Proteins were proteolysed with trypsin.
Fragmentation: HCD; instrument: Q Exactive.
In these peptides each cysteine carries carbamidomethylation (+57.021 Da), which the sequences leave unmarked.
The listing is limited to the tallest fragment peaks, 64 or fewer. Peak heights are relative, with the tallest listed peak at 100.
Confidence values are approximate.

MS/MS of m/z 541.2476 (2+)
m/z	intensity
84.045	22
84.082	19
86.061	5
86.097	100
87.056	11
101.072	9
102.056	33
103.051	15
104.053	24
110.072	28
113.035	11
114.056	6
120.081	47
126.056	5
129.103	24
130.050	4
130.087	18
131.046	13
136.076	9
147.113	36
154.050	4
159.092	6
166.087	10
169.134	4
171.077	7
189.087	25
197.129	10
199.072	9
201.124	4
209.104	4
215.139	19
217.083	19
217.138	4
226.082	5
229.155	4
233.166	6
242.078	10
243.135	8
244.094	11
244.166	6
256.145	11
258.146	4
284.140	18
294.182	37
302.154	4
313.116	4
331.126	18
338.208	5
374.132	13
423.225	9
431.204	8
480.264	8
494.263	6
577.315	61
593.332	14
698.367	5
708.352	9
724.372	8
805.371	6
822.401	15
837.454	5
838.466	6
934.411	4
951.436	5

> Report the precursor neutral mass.
Take the m/z, subtract 1.00728, multiply what remains by 2, and you get 1080.481 Da.

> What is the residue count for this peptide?
It has 8 residues.

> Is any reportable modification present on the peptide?
Yes. Mods: carbamylation on the N-terminus.

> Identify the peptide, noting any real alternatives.
(+43.01)-SENMPWFK (90%)

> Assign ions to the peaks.
84.045 = E-H2O immonium, 84.082 = K-NH3 immonium, 87.056 = N immonium, 102.056 = E immonium, 103.051 = a1, 104.053 = M immonium, 120.081 = F immonium, 129.103 = y1-H2O, 130.087 = y1-NH3, 131.046 = b1, 147.113 = y1, 159.092 = W immonium, 242.078 = b2-H2O, 294.182 = y2, 374.132 = b3, 480.264 = y3, 577.315 = y4, 708.352 = y5, 805.371 = y6-NH3, 822.401 = y6, 934.411 = y7-NH3, 951.436 = y7

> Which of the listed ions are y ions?
y1, y2, y3, y4, y5, y6 and y7.

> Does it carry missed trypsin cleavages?
Missed cleavages: none.

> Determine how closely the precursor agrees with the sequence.
The calculated m/z equals 541.2422; accordingly, the error equals +10.0 ppm.

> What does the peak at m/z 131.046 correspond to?
m/z 131.046 corresponds to b1, i.e. the first residue (S), charge 1+.